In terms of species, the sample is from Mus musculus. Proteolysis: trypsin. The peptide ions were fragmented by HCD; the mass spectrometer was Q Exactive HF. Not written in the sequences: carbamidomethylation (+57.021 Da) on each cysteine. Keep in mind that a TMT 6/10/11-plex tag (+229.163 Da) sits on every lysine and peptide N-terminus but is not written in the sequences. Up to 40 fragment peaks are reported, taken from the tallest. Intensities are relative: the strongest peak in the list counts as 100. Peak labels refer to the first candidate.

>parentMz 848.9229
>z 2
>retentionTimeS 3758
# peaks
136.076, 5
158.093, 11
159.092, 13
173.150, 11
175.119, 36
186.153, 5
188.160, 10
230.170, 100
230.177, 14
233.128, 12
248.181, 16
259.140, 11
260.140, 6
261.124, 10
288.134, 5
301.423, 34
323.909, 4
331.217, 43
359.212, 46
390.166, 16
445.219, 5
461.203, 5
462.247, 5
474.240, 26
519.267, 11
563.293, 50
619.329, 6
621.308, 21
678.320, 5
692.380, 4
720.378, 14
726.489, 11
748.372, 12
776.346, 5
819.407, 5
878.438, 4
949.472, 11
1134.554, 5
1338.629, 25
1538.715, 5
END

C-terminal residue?
Arginine, R.

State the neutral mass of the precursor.
The value is 1695.831 Da, the product of (m/z − 1.00728) and 2.

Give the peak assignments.
* 175.119 = y1 +R
* 462.247 = y3 +WT
* 563.293 = y4 +T
* 678.320 = y5 +D
* 878.438 = y7 +SL
* 949.472 = y8 +A
* 1338.629 = y11 +PYE
* 359.212 = b1 +E
* 619.329 = b3 +PY
* 748.372 = b4 +E
* 819.407 = b5 +A
* 1134.554 = b8 +SLD
* 158.093 = y1-NH3
* 259.140 = y2-NH3
* 445.219 = y3-NH3
* 331.217 = a1
* 720.378 = a4
* 233.128 = internal PY-CO
* 260.140 = internal TW-CO
* 261.124 = internal PY
* 288.134 = internal TW
* 390.166 = internal PYE
* 461.203 = internal PYEA
* 136.076 = immonium Y
* 159.092 = immonium W
* 230.170 = whole tag

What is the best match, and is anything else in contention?
EPYEASLDTWTR
Estimated confidence: 99%

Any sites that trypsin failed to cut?
No missed sites.